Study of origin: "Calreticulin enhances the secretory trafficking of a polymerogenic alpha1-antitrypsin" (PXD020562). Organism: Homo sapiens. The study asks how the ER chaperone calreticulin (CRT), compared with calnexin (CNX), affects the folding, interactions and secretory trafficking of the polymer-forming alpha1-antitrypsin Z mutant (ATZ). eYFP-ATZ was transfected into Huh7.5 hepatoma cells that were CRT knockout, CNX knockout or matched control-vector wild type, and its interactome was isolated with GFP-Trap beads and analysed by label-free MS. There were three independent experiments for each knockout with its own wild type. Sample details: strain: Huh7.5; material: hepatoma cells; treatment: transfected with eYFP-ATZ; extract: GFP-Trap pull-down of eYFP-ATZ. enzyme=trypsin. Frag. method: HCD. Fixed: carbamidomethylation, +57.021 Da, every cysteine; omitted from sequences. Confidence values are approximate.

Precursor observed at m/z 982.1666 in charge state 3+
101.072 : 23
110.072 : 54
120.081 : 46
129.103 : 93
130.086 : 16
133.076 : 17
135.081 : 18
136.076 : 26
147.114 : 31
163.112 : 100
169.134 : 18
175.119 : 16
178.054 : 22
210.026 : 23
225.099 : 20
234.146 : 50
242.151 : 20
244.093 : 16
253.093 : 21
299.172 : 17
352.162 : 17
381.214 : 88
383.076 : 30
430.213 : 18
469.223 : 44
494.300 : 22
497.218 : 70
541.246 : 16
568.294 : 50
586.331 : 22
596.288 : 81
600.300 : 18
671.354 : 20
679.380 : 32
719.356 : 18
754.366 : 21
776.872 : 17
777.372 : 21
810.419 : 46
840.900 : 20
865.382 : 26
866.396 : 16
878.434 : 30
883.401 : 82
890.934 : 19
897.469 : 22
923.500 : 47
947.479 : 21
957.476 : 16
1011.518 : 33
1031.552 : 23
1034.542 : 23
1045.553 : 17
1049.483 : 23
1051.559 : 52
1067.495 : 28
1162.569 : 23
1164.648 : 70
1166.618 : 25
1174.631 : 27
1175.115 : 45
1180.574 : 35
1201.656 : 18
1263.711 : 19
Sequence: LMDHVGTEPSIKEDQ[Deamidated]VIQLMNAIFSK (90%)
Mods: deamidation on Q15; Molecular formula: C129H210N32O42S2; Calculated monoisotopic mass: 2943.4722 Da; Matched intensity: 71%; Cleavages seen: 18 of 25; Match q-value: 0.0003; Taxon: Homo sapiens; Observed mass: 2943.478 Da; Order not fixed by the main ion series: L1-H4, G6-T7, P9-S10, K12-E13, N21-A22
Fragment ions:
101.072 : 23 (imm. Q)
110.072 : 54 (imm. H)
120.081 : 46 (imm. F)
129.103 : 93 (y1-H2O)
130.086 : 16 (y1-NH3)
133.076 : 17 (?)
135.081 : 18 (?)
136.076 : 26 (?)
147.114 : 31 (y1)
163.112 : 100 (?)
169.134 : 18 (?)
175.119 : 16 (?)
178.054 : 22 (?)
210.026 : 23 (?)
225.099 : 20 (internal DH-CO)
234.146 : 50 (y2)
242.151 : 20 (internal IQ)
244.093 : 16 (?)
253.093 : 21 (internal DH)
299.172 : 17 (internal NAI)
352.162 : 17 (internal DHV)
381.214 : 88 (y3)
383.076 : 30 (?)
430.213 : 18 (internal LMNA)
469.223 : 44 (a4)
494.300 : 22 (y4)
497.218 : 70 (b4)
541.246 : 16 (?)
568.294 : 50 (a5)
586.331 : 22 (?)
596.288 : 81 (b5)
600.300 : 18 (?)
671.354 : 20 (?)
679.380 : 32 (y6)
719.356 : 18 (b13²⁺)
754.366 : 21 (b7)
776.872 : 17 (b14²⁺)
777.372 : 21 (b14²⁺ 13C)
810.419 : 46 (y7)
840.900 : 20 (?)
865.382 : 26 (b8-H2O)
866.396 : 16 (?)
878.434 : 30 (?)
883.401 : 82 (b8)
890.934 : 19 (b16²⁺)
897.469 : 22 (?)
923.500 : 47 (y8)
947.479 : 21 (b17²⁺)
957.476 : 16 (?)
1011.518 : 33 (?)
1031.552 : 23 (y18²⁺)
1034.542 : 23 (y9-NH3)
1045.553 : 17 (?)
1049.483 : 23 (b10-H2O)
1051.559 : 52 (y9)
1067.495 : 28 (b10)
1162.569 : 23 (b11-H2O)
1164.648 : 70 (y10)
1166.618 : 25 (?)
1174.631 : 27 (?)
1175.115 : 45 (y21²⁺)
1180.574 : 35 (b11)
1201.656 : 18 (?)
1263.711 : 19 (y11)